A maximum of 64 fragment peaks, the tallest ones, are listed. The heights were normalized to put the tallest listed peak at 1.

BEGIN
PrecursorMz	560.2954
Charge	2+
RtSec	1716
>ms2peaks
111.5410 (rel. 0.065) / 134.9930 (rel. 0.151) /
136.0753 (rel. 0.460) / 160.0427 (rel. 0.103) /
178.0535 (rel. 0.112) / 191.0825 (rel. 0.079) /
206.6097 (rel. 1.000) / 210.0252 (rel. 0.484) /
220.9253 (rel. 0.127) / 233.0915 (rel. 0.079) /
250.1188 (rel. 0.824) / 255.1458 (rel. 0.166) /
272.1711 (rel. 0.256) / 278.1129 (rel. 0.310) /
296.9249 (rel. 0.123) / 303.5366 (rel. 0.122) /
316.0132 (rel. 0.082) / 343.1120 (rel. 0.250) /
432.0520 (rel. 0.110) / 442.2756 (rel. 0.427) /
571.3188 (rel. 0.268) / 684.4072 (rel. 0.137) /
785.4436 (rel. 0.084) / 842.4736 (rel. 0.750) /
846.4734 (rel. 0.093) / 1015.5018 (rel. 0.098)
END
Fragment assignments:
- y2, 272.1711
- y4, 442.2756
- y5, 571.3188
- y6, 684.4072
- y7, 785.4436
- y8, 842.4736
- b2, 278.1129
- y2-NH3, 255.1458
- a2, 250.1188
- imm(Y), 136.0753
Potential peptides:
#1 NYGTIEGIPR	99%
Chemical formula: C49H78N14O16; Calculated monoisotopic mass: 1118.5720 Da; Precursor mass error: +3.8 ppm; Share of listed intensity explained: 54%; Bonds covered: 6 of 9; Protein match: Hydroxylamine reductase (hcp, Q8U2Y6); Location: 335-344; Species: Pyrococcus furiosus; Precursor neutral mass: 1118.576 Da; Order taken from the database: N1-Y2, G7-I8, P9-R10

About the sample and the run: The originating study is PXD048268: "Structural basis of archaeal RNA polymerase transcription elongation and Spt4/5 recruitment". Organism(s): Pyrococcus furiosus. The sample: strain: HisOnly; material: His-tag affinity eluate from cell lysate; genotype: plasmid expressing 6xHis-tag only; treatment: pulldown bait: His-tag only (control); time: 12 hours growth; medium: half-strength SME with yeast extract, peptone, pyruvate; setting: 95 °C, anaerobic. Cleavage enzyme: trypsin. MS/MS acquired on Q Exactive HF.